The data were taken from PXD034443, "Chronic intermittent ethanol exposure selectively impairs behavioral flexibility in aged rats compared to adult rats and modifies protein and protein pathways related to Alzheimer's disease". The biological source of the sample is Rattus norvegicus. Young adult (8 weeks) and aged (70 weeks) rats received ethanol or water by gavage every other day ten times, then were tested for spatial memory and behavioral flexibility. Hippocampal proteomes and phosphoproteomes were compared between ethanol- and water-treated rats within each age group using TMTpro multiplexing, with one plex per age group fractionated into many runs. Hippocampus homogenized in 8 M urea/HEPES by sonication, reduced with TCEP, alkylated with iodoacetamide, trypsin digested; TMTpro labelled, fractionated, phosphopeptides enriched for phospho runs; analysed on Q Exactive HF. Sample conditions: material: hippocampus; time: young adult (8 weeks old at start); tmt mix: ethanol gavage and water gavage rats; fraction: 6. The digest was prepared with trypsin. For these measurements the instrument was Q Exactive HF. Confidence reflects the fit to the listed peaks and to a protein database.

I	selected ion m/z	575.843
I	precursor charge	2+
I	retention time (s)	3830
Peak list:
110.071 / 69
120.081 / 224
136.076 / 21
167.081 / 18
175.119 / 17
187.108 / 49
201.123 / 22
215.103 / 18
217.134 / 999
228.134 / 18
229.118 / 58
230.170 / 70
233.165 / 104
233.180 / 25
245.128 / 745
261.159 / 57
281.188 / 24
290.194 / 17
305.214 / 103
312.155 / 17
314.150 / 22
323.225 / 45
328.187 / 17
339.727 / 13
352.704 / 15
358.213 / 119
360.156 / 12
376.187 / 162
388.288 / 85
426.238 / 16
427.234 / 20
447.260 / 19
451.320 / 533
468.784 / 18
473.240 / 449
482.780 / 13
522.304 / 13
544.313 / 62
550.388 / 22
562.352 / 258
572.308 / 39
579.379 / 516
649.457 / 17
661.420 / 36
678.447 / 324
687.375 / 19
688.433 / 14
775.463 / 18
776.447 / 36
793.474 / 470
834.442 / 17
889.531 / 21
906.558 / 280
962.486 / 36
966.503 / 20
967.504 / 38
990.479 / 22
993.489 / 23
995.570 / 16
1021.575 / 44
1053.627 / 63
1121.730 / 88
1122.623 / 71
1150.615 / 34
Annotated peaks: 451.320 y1+; 579.379 y2+; 312.155 b3+; 572.308 b5+; 562.352 y2-NH3+; 544.313 a5+; 120.081 imm. F; 305.214 intact tag
Match: [Acetyl]-APTLFQK[TMTpro] (confidence 90%)
Theoretical neutral mass: 1149.6719 Da; Backbone bonds with an ion: 3 of 6; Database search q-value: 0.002; Observed mass: 1149.671 Da